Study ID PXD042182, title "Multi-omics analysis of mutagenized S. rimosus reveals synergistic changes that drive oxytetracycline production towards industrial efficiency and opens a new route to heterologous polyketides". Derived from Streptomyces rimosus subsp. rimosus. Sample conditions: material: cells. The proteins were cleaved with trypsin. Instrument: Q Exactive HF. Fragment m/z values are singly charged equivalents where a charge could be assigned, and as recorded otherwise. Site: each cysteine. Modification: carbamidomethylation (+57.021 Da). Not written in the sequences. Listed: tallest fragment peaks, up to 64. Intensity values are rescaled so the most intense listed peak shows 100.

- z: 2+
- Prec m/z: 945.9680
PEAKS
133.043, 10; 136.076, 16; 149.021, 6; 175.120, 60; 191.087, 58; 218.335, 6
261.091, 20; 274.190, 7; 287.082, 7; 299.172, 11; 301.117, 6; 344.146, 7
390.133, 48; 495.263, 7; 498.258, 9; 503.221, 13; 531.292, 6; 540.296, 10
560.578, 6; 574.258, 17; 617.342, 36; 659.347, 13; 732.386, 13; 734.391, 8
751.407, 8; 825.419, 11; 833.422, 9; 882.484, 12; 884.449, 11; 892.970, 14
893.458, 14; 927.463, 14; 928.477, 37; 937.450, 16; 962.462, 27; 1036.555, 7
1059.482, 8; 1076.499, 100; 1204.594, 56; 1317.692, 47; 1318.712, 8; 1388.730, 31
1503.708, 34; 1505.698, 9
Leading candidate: MEELALKNETDAGSVQR, 99%
PTMs: none; Elemental formula: C77H131N23O30S; Monoisotopic mass: 1889.9153 Da; Precursor error: +3.3 ppm; Matched intensity: 58%; Cleavages seen: 10 of 16; Order not fixed by the main ion series: M1-E2, T10-D11, A12-Q16
Interpreted peaks: 175.120 -> y1 +R, 617.342 -> y6, 833.422 -> y8 +TD, 962.462 -> y9 +E, 1076.499 -> y10 +N, 1204.594 -> y11 +K, 1317.692 -> y12 +L, 659.347 -> y12++, 1388.730 -> y13 +A, 751.407 -> y14++ +L, 261.091 -> b2 +ME, 390.133 -> b3 +E, 503.221 -> b4 +L, 574.258 -> b5 +A, 1059.482 -> y10-NH3, 937.450 -> precursor-NH3++